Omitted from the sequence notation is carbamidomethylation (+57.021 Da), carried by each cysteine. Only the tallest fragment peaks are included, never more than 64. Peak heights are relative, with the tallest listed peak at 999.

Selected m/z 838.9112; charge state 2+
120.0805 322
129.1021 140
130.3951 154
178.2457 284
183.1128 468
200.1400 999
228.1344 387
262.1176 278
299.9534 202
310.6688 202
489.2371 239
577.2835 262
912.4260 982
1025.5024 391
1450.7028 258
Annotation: immonium F 120.0805, y1-H2O 129.1021, a2 200.1400, b2 228.1344, internal-FN 262.1176, b4 489.2371, y5 577.2835, y8 912.4260, y9 1025.5024
Top hit: QVFNYLSTFESVDK (probable, 90%)
Modifications: none
Elemental formula: C77H113N17O25
Calculated monoisotopic mass: 1675.8094 Da
Precursor error: -0.9 ppm
Share of listed intensity explained: 72%
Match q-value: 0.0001
Protein: tRNA-dihydrouridine(20a/20b) synthase [NAD(P)+] (LOC113495205, A0A7E5VN90)

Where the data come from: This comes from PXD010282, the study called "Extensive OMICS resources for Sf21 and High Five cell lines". Species listed for the study: Spodoptera frugiperda and Trichoplusia ni. Sample conditions: strain: High Five; material: cells; extract: tryptic peptides, high pH reversed-phase prefractionated; method: MaxQuant Andromeda peak list, HCD FTMS. The proteins had been digested by trypsin. Note that fragments of known charge are reported as if singly charged.